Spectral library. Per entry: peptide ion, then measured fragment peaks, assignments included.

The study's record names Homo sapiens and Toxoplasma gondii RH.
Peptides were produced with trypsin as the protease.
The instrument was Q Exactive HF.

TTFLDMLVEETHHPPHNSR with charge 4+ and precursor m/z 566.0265
[120.081, 4](imm(F)) [130.087, 2] [175.106, 2](a2)
[233.166, 3] [294.182, 3] [354.184, 2](y6^2+)
[360.160, 3](int LDM) [376.188, 7](y3) [491.241, 2](y8^2+)
[513.253, 2](y4) [529.303, 5] [542.265, 2]
[596.271, 3] [606.271, 3] [610.312, 10](y5)
[616.247, 2] [634.254, 3] [644.414, 6]
[648.302, 4] [652.326, 2] [657.304, 3]
[670.806, 15](y11^2+) [673.302, 4] [675.331, 2]
[689.343, 8](y6-H2O) [704.841, 7] [707.360, 100](y6)
[720.344, 18](y12^2+) [733.334, 2] [740.859, 5]
[773.463, 17] [776.883, 8](y13^2+) [818.397, 3]
[842.413, 10](y14^2+) [844.422, 24](y7) [899.918, 14](y15^2+)
[928.504, 7] [956.956, 4] [960.541, 31]
[1092.478, 5]
ID confidence: high, 99%

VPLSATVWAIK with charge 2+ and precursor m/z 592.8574
[120.081, 5] [183.150, 8](int PL-CO) [197.129, 3](b2)
[211.144, 3](int PL) [331.236, 3](y3) [357.250, 6]
[385.173, 3] [426.236, 4] [444.285, 4]
[458.241, 4](int ATVW) [466.242, 5] [517.315, 12](y4)
[520.291, 15] [524.244, 3] [527.265, 3]
[534.314, 4](y10-H2O^2+) [543.320, 7](y10^2+) [551.318, 3](b6-H2O)
[569.326, 3](b6) [598.303, 4] [616.298, 3]
[703.382, 3] [711.398, 3] [717.426, 11](y6)
[719.378, 4] [729.393, 4] [739.338, 15]
[782.476, 30] [788.461, 13](y7) [799.484, 8]
[826.452, 3] [830.408, 4] [847.437, 8]
[858.379, 6] [875.501, 100](y8) [925.413, 27]
[929.544, 7] [969.578, 10] [988.581, 54](y9)
[1085.636, 10](y10)
ID confidence: high, 99%